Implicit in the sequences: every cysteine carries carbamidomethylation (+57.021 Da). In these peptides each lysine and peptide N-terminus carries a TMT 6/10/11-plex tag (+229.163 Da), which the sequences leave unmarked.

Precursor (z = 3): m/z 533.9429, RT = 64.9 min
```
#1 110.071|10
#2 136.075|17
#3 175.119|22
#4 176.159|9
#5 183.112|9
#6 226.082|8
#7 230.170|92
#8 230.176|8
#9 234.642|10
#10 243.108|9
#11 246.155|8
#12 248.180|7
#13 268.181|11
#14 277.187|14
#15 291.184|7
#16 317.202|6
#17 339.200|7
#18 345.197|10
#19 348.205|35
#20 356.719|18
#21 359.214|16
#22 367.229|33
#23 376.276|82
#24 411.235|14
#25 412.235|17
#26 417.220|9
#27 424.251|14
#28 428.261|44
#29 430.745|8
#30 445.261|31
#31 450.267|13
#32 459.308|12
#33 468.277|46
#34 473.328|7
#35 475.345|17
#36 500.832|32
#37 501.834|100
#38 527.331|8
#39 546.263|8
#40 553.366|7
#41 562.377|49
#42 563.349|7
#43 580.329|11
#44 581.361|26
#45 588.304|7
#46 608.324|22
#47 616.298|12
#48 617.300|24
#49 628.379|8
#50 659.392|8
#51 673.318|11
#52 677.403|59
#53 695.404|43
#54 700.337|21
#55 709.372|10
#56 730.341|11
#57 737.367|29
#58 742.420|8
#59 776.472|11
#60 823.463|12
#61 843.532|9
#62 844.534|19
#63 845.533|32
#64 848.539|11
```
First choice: EPCGGQNTVPGVR 90%
Mods: only the fixed ones | Formula: C63[13C]4H111N20[15N]O22S | Calculated monoisotopic mass: 1598.8038 Da | Precursor mass error: +1.9 ppm | Matched intensity: 20% | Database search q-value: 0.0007 | Species: Sus scrofa | Order not shown by the fragments: P2-C3, P10-V12
Fragment ions: y(1) (175.119), intact tag (230.170), b(1) (359.214), y(4)-NH3 (411.235), y(4) (428.261), y(5) (527.331), a(3) (588.304), b(3) (616.298), y(6) (628.379), b(4) (673.318), b(5) (730.341), y(7) (742.420)
Probably co-isolated: HTLNQVDSVK, charge 3, m/z 533.65; its peaks: y(1) (376.276), b(2) (468.277), y(2) (475.345), y(3) (562.377), b(3) (581.361), y(4) (677.403), b(4) (695.404), y(5) (776.472), b(5) (823.463)

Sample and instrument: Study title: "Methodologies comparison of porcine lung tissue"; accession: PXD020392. The sample originates from Sus scrofa domesticus. Proteolytic enzyme: trypsin. Instrument and fragmentation method: Orbitrap Fusion Lumos, HCD.